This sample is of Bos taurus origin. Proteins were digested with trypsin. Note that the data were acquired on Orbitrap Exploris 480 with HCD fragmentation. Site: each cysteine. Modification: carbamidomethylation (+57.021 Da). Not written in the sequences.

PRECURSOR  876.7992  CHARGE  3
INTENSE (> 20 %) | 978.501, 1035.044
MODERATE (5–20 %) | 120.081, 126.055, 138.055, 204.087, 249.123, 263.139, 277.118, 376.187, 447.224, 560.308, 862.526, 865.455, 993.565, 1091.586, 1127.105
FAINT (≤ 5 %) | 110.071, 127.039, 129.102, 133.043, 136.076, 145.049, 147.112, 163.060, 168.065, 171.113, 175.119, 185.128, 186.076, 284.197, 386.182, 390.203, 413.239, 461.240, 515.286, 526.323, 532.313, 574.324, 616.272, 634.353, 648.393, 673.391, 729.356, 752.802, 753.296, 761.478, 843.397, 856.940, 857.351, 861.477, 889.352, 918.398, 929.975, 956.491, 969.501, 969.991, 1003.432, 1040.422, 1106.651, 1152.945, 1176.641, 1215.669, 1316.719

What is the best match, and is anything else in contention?
1. FEVALLPEPCRTPGSLGAVSSALTR: almost certain

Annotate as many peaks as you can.
120.081: immonium F | 133.043: immonium C(cam) | 171.113: int. VA | 175.119: y1 | 185.128: int. AL | 249.123: a2 | 277.118: b2 | 284.197: int. VAL | 376.187: b3 | 413.239: int. EVAL | 447.224: b4 | 532.313: a5 | 560.308: b5 | 634.353: y6 | 673.391: b6 | 856.940: y17-NH3^2+ | 861.477: y9 | 865.455: y17^2+ | 929.975: y18^2+ | 969.501: y19-H2O^2+ | 969.991: y19-NH3^2+ | 978.501: y19^2+ | 1035.044: y20^2+ | 1091.586: y21^2+ | 1127.105: y22^2+ | 1176.641: y23^2+ | 1215.669: y13 | 1316.719: y14
Probably co-isolated: TFHETLNCCGSNTLMTLTTSVLK, charge 3, m/z 876.75; its peaks: 147.112: y1 | 386.182: b3 | 616.272: b5 | 648.393: y6 | 729.356: b6 | 761.478: y7 | 843.397: b7 | 862.526: y8 | 993.565: y9 | 1003.432: b8 | 1106.651: y10